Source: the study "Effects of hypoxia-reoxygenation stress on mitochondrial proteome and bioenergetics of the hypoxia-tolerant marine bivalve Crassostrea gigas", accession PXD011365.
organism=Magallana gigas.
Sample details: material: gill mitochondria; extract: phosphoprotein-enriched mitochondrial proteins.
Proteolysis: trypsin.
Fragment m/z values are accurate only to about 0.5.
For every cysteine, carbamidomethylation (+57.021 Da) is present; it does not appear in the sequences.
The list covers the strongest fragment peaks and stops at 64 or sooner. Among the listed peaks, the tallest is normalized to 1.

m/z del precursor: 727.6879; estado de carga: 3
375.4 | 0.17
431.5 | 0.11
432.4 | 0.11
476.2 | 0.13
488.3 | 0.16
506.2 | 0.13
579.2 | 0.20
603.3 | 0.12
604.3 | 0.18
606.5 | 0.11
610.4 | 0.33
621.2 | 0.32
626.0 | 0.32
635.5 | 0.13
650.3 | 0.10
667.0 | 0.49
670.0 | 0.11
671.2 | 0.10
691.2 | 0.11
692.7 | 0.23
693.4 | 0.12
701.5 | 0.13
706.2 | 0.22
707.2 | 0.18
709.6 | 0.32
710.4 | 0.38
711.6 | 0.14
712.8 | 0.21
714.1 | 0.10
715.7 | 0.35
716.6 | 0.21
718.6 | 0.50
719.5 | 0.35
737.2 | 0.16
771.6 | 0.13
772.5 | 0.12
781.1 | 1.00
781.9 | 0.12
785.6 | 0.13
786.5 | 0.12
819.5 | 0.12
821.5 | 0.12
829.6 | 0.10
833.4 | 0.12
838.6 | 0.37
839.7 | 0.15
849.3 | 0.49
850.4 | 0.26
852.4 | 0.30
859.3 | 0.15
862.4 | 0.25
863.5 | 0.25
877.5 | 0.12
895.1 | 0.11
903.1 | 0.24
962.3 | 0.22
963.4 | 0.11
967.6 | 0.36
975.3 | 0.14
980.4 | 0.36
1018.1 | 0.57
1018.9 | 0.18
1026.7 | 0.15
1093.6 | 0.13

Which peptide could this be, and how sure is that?
HAVTNPEILDELDIDEETK - 99%

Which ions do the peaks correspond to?
y4: 506.2
y5: 621.2
y7: 849.3
y8: 962.3
b7^2: 375.4
b8: 862.4
b11^2: 610.4
b12^2: 667.0
b14^2: 781.1
b15^2: 838.6
b16^2: 903.1
b17^2: 967.6
b18^2: 1018.1
y7 isotope: 850.4
y8 isotope: 963.4

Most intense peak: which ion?
m/z 781.1 is labelled b14^2, which refers to the first 14 residues (HAVTNPEILDELDI), charge 2+.

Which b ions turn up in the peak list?
b7, b8, b11, b12, b14, b15, b16, b17 and b18.

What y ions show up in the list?
y4, y5, y7 and y8.